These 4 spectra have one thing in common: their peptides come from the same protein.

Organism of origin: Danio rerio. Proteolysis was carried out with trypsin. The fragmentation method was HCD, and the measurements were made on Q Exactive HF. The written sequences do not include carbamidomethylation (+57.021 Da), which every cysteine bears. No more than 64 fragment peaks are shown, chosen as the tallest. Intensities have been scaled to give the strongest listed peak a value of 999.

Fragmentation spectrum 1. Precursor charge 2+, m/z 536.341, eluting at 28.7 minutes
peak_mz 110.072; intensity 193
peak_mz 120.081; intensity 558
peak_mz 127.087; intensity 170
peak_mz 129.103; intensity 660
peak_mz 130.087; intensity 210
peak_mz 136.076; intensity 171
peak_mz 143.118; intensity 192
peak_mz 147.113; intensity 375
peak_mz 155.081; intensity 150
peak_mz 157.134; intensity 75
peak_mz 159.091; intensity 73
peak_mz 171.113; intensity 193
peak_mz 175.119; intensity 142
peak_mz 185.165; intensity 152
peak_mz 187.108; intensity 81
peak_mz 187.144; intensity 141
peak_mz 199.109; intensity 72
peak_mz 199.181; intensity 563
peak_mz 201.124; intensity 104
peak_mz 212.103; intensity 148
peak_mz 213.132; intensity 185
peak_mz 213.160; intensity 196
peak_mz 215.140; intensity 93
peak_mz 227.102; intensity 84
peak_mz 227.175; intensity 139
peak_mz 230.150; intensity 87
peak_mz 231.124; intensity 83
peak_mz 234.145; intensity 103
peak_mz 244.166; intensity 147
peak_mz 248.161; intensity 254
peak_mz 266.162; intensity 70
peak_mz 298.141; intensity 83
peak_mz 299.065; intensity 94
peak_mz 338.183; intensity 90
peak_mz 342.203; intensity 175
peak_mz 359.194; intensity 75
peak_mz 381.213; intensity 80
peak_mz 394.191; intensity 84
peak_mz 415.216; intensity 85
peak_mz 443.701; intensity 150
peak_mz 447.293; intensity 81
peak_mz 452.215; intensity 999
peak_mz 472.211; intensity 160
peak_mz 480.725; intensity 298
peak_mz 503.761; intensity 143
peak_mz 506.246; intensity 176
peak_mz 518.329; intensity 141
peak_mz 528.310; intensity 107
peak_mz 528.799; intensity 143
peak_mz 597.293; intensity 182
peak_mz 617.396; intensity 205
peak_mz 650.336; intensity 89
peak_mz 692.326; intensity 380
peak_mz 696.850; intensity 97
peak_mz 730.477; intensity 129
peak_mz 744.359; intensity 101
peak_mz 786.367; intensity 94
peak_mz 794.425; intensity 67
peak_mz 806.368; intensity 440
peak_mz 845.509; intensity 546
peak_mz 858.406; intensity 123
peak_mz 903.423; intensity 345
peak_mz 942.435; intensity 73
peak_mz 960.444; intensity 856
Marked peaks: y1-H2O at 129.103; a2 at 199.181; y8 at 845.509; y1 at 147.113; y1-NH3 at 130.087; y6 at 617.396; b3 at 342.203; y5 at 518.329; b2 at 227.175; y7 at 730.477; y4 at 447.293
Peptide candidates:
* LLDIVAATKK | 0.95

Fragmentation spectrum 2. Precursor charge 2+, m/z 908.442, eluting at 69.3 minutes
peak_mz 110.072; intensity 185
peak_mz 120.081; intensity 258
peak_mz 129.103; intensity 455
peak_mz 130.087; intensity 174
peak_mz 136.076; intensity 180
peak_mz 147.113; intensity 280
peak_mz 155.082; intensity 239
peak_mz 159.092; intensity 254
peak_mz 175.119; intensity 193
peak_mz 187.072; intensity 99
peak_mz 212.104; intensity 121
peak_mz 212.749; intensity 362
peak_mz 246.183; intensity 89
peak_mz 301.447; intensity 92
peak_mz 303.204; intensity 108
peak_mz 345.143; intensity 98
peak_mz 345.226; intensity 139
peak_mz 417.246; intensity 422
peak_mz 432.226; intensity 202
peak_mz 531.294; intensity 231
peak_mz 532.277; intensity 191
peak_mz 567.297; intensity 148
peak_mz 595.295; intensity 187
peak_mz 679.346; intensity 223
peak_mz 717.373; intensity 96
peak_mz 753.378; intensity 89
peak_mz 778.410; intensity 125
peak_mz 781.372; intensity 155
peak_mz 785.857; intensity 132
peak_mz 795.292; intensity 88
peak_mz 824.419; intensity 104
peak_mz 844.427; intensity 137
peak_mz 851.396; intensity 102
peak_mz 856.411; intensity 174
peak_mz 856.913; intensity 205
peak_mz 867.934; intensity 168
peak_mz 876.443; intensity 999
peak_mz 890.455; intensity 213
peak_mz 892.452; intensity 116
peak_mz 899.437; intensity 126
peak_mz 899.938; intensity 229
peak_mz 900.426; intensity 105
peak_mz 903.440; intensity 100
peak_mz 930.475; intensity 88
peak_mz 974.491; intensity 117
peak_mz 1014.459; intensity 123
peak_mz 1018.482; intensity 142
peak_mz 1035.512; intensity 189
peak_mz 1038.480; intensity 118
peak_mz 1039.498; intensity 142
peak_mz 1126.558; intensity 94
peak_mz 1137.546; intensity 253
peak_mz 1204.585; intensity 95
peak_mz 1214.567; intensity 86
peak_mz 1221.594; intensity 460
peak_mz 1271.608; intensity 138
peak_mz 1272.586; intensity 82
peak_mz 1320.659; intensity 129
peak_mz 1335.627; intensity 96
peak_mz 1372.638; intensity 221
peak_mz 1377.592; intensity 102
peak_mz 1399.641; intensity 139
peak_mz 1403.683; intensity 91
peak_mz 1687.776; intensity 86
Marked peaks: p-CH4SO^2 at 876.443; y10 at 1221.594; y1-H2O at 129.103; y4 at 417.246; y1 at 147.113; imm. F at 120.081; imm. W at 159.092; b9 at 1137.546; b5-CH4SO at 531.294; p-NH3^2 at 899.938; y6 at 679.346; b4-CH4SO at 432.226; y5 at 532.277; y9 at 1035.512; b5 at 595.295; imm. Y at 136.076; y1-NH3 at 130.087; b6 at 781.372; a5 at 567.297; y9-NH3 at 1018.482; b11 at 1399.641; b13^2 at 785.857; y11 at 1320.659; p-H2O^2 at 899.437; y7 at 778.410; b8 at 1038.480; y3 at 303.204; b6-CH4SO at 717.373; a6 at 753.378; y2 at 246.183; y14 at 1687.776
Peptide candidates:
* KGYM(+15.99)VWQEVFDNGVK | 0.99

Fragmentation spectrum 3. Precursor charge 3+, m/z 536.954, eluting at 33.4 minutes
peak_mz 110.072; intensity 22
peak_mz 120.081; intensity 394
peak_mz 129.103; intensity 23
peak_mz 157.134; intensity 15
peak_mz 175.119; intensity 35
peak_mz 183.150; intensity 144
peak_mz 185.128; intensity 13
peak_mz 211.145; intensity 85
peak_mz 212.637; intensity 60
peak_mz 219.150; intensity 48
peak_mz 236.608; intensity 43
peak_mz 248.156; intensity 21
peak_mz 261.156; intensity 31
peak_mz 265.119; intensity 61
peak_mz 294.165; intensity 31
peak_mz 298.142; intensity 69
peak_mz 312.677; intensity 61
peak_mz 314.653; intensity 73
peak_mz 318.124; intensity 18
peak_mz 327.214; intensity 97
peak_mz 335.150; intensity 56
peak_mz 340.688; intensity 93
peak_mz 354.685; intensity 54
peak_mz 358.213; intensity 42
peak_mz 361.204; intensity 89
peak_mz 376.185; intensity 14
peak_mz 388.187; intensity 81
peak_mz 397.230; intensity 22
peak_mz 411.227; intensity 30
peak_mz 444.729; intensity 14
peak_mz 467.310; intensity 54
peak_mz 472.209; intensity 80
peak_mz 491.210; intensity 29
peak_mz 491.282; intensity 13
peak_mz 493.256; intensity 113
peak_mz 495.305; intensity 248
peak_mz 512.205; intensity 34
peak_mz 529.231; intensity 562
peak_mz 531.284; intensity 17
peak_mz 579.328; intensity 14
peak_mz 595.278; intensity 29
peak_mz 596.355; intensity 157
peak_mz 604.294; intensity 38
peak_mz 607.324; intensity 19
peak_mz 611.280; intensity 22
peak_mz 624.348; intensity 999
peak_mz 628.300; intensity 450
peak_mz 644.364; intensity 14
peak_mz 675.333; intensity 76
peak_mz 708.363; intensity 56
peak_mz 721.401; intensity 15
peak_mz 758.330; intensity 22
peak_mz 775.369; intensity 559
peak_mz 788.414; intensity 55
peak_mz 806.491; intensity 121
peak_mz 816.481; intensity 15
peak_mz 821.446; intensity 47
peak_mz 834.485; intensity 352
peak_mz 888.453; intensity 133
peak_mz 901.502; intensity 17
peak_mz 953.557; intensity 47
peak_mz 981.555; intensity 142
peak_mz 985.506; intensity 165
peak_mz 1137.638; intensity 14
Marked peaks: b6 at 624.348; y4 at 529.231; y6 at 775.369; y5 at 628.300; imm. F at 120.081; b8 at 834.485; b5 at 495.305; y8 at 985.506; a6 at 596.355; int(IP-CO) at 183.150; b9 at 981.555; y7 at 888.453; a8 at 806.491; y8^2 at 493.256; b3 at 327.214; b7^2 at 361.204; int(IP) at 211.145; y6^2 at 388.187; y3 at 472.209; y5^2 at 314.653; int(PAE) at 298.142; b6^2 at 312.677; y4^2 at 265.119; b4^2 at 212.637; y2 at 335.150; a5 at 467.310; a9 at 953.557; y3^2 at 236.608; int(PLF) at 358.213; y1 at 175.119; y4-NH3 at 512.205; int(IPAE) at 411.227; imm. H at 110.072; b5^2 at 248.156; b6-NH3 at 607.324; y2-NH3 at 318.124; b8-H2O at 816.481; b7 at 721.401; y7^2 at 444.729; b11 at 1137.638; b9^2 at 491.282
Peptide candidates:
* RGIPAEPLFVGHCR | 0.99

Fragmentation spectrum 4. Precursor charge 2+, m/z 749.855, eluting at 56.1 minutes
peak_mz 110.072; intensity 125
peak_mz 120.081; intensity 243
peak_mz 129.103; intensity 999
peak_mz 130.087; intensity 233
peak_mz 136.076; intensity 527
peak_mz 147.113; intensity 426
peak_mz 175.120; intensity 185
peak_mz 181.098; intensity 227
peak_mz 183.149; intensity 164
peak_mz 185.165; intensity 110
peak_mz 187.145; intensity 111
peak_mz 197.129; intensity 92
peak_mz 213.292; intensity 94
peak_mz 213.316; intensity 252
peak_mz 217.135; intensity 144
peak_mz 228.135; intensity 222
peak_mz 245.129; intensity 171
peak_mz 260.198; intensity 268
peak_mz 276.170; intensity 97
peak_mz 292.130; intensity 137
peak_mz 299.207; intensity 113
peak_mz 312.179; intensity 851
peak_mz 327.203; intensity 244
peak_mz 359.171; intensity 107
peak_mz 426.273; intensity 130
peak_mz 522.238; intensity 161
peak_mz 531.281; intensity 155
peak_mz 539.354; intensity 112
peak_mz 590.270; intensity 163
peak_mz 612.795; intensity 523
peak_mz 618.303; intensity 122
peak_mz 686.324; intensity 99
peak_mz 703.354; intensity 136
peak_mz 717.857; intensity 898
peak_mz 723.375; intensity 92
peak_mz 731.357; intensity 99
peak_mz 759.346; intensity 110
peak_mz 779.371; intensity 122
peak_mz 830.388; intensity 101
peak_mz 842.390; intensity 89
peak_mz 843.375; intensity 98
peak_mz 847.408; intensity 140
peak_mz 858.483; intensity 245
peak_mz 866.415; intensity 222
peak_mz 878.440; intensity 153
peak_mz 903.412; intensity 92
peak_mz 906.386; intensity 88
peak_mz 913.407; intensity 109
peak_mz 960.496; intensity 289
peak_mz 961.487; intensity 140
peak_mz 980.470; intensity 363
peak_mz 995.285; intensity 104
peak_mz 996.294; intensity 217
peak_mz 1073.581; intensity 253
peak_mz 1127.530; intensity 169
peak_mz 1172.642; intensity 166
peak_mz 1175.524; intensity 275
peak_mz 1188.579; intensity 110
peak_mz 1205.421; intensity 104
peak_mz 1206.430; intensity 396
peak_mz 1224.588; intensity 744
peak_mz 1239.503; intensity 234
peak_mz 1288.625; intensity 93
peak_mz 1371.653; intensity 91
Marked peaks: y1-H2O at 129.103; p-CH4SO^2 at 717.857; imm. Y at 136.076; y1 at 147.113; y2 at 260.198; imm. F at 120.081; b9 at 1239.503; y1-NH3 at 130.087; y9^2 at 590.270; b5 at 759.346; y7 at 903.412; b6 at 906.386
Peptide candidates:
* RYFEYM(+15.99)FGELK | 0.99
Apparently also in the isolation window: KFPFNYIYDHR, charge 2, m/z 750.38; its peaks: y1 at 175.120; b2 at 276.170; y2 at 312.179; y5 at 703.354; y6 at 866.415; y8 at 1127.530; b9 at 1188.579; y10 at 1371.653

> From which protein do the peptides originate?
Beta-hexosaminidase (hexb, A0A8M2BJ34).

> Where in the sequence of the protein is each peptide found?
RYFEYMFGELK (81-91), LLDIVAATKK (374-383), KGYMVWQEVFDNGVK (383-397), RGIPAEPLFVGHCR (523-536).

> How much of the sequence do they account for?
That is 49 of 542 residues, so 9%.